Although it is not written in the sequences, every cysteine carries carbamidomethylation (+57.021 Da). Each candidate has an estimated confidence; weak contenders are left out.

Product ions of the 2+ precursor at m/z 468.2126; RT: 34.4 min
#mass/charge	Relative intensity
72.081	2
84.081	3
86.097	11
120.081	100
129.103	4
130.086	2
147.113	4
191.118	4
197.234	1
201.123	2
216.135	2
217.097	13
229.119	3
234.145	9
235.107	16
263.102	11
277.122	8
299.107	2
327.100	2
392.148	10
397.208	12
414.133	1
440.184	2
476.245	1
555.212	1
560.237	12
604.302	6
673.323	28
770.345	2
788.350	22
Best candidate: FDLM[+31.9898]YSK - probable, 90%
Chemical formula: C42H62N8O14S; Precursor error: +0.0 ppm; Cleavages seen: 6 of 6; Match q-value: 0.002
Explained peaks: imm(K-NH3) = 84.08, imm(L/I) = 86.10, imm(F) = 120.08, y_1-H2O = 129.10, y_1-NH3 = 130.09, y_1 = 147.11, DL-CO internal = 201.12, y_2-H2O = 216.14, DL internal = 229.12, y_2 = 234.15, a_2 = 235.11, b_2 = 263.10, LM[+31.9898] internal = 277.12, M[+31.9898]Y-CO internal = 299.11, M[+31.9898]Y internal = 327.10, DLM[+31.9898] internal = 392.15, y_3 = 397.21, M[+31.9898]YS internal = 414.13, LM[+31.9898]Y internal = 440.18, DLM[+31.9898]Y internal = 555.21, y_4 = 560.24, y_5 = 673.32, y_6-H2O = 770.35, y_6 = 788.35

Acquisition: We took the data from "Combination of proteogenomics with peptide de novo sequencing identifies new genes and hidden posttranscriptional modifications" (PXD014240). This one is from Sordaria macrospora. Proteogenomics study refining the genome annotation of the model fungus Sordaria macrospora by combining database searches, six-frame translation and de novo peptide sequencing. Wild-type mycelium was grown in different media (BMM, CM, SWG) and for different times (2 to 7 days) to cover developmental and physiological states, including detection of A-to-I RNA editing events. Experimental condition: strain: R19027 (wild type); genotype: wild type; genome: PRJNA391581; material: mycelium; time: 7 days; medium: BMM liquid medium; method: trypsin digestion, pH 8. Proteins were digested with trypsin.